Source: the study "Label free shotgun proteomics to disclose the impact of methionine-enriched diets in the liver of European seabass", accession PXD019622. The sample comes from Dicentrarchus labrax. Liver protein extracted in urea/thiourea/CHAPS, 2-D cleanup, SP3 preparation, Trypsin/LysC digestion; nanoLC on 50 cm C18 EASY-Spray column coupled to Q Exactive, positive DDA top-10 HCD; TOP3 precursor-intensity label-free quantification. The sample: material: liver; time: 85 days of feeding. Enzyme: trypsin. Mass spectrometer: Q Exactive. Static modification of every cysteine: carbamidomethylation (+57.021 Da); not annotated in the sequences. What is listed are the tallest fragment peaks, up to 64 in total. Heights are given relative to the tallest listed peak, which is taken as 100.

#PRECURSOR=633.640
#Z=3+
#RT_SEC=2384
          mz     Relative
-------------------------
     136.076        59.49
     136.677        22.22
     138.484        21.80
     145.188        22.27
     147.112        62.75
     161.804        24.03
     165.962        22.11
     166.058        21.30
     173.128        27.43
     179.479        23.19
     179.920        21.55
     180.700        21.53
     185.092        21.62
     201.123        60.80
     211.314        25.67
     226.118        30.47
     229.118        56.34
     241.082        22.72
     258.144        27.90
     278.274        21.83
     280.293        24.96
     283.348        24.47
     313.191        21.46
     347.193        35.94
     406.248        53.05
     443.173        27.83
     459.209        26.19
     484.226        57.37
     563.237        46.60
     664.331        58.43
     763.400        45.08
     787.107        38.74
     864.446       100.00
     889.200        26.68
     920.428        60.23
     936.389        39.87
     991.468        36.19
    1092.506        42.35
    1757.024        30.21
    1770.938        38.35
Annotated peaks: y1 +K = 147.112, y3 +MK = 406.248, y5 +EE = 664.331, y6 +V = 763.400, y7 +T = 864.446, b2 +ID = 229.118, b8 = 936.389, a2 = 201.123, int. TVEE = 459.209, Imm-Y = 136.076
Proposed sequence: IDEDKDGYVTVEEMKK (good, 90%)
Modifications: none
Calculated mass: 1897.8979 Da
Intensity explained: 39%
Bonds covered: 7 of 15
Protein: Calumenin b (calub, A0A8C4IGT2)
Residues whose order the peaks leave open: I1-D2, E3-Y8, M14-K15